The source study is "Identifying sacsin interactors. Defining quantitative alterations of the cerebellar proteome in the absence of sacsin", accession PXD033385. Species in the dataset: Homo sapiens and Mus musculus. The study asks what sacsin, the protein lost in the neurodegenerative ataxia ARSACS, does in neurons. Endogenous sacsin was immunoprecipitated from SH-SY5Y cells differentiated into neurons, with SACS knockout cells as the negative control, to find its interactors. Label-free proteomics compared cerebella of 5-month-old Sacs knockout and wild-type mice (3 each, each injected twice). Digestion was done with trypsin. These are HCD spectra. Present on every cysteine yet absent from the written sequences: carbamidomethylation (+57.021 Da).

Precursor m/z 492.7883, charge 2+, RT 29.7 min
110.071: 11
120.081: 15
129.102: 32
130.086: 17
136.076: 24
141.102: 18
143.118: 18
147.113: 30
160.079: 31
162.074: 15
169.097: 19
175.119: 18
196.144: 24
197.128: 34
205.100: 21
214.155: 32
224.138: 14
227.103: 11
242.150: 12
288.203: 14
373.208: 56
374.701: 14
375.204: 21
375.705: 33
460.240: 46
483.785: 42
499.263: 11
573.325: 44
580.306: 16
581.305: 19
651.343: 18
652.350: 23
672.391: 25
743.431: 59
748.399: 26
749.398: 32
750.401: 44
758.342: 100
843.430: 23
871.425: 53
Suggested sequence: QLAVISPEK
Posterior probability: 99%
Molecular formula: C44H77N11O14
Precursor mass error: -3.1 ppm
Matched intensity: 37%
Neutral mass: 983.562 Da
Order not fixed by the main ion series: Q1-L2, P7-E8
Ions assigned: y1 = 147.113 | y3 = 373.208 | y4 = 460.240 | y5 = 573.325 | y6 = 672.391 | y7 = 743.431 | b2 = 242.150 | y1-H2O = 129.102 | y1-NH3 = 130.086 | b2-H2O = 224.138 | a2 = 214.155 | precursor-H2O 2+ = 483.785